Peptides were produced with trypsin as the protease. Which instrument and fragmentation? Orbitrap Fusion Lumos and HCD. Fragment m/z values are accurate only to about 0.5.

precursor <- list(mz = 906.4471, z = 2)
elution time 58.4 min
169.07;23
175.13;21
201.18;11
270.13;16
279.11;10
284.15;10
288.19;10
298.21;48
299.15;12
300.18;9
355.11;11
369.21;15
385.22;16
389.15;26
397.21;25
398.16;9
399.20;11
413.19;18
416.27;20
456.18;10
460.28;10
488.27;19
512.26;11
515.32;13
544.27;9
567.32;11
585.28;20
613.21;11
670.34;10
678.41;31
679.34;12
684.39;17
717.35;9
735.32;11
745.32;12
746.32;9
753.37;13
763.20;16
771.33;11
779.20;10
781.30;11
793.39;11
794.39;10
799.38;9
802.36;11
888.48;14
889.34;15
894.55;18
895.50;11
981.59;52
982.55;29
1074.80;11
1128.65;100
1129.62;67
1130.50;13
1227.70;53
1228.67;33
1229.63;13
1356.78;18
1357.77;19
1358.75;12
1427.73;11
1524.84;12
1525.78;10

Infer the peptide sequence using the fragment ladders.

With a charge of 2+, the precursor at m/z 906.4471 amounts to 1810.880 Da as a neutral molecule.

y ladder (C-terminus first), start = water + proton (19.018):
y1 175.13: +156.11 = R
y? 416.27: +241.14 = a gap that could be K/Q + L/I
y? 515.32: +99.05 = V
y? 678.41: +163.09 = Y
y? 793.39: +114.98 = D
y? 894.55: +101.16 = T
y? 981.59: +87.04 = S
y? 1128.65: +147.06 = F
y? 1227.70: +99.05 = V
y? 1356.78: +129.08 = E
y? 1427.73: +70.95 = A
y? 1524.84: +97.11 = P
Whole peptide (MH+) minus the last y ion: 287.05 = a gap that could be M + R, or T + W

Starting from a proton (1.007), the b series reads from the N-terminus:
b? 385.22: +384.21 = a gap of unknown composition
b? 456.18: +70.96 = A
b? 585.28: +129.10 = E
b? 684.39: +99.11 = V

These steps get as far as <287.05>PAEVFSTDYV<241.14>R, leaving the gaps open.

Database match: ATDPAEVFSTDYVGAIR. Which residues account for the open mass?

Gap 287.05 -> ATD (287.112)
Gap 241.14 -> GAI (241.143)
The peptide's calculated mass is 1810.874 Da.

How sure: high
Fragment assignments:
* 1128.65 = y10
* 1129.62 = y10 iso1
* 1227.70 = y11
* 981.59 = y9
* 1228.67 = y11 iso1
* 678.41 = y6
* 982.55 = y9 iso1
* 175.13 = y1
* 585.28 = b6
* 416.27 = y4
* 1357.77 = y12 iso1
* 894.55 = y8
* 1356.78 = y12
* 684.39 = b7
* 270.13 = b3-H2O
* 763.20 = y14 2+
* 385.22 = b4
* 515.32 = y5
* 679.34 = y6 iso1
* 1524.84 = y14
* 895.50 = y8 iso1
* 793.39 = y7
* 1427.73 = y13
* 567.32 = b6-H2O
* 1525.78 = y14 iso1
* 288.19 = b3 or y2
* 456.18 = b5